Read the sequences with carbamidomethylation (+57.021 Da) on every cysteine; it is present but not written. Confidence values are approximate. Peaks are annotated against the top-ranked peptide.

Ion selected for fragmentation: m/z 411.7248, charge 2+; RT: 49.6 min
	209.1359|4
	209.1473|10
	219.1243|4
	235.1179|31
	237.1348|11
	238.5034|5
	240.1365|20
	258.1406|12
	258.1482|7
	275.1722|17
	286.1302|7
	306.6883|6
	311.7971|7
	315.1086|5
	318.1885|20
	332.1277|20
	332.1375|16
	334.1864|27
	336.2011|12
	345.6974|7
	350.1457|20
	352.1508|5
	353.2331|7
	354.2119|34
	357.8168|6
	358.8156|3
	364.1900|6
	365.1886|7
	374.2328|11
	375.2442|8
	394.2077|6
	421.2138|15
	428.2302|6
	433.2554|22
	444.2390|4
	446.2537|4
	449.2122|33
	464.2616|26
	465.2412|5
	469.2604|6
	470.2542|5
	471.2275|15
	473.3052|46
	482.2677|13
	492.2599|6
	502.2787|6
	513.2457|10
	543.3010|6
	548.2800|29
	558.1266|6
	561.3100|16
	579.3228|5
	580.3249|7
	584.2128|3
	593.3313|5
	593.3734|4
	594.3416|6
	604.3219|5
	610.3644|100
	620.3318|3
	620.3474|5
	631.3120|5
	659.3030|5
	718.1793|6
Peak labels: [(275.1722, "y2 +QK"), (374.2328, "y3 +V"), (473.3052, "y4 +V"), (350.1457, "b3 +HDP"), (449.2122, "b4 +V"), (548.2800, "b5 +V"), (258.1482, "y2-NH3"), (334.1864, "y6-H2O²⁺"), (332.1375, "b3-H2O"), (659.3030, "b6-NH3")]
Peptide matches:
1. HDPVVQK, probability 60%
Measured neutral mass: 821.435 Da

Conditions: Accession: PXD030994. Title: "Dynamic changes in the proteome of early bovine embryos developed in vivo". Source species: Bos taurus. Sample conditions: strain: Holstein (donor dams); material: pooled embryos; setting: developed in vivo; time: blastocyst. Protease for the digest: trypsin. The mass spectrometer was timsTOF Pro.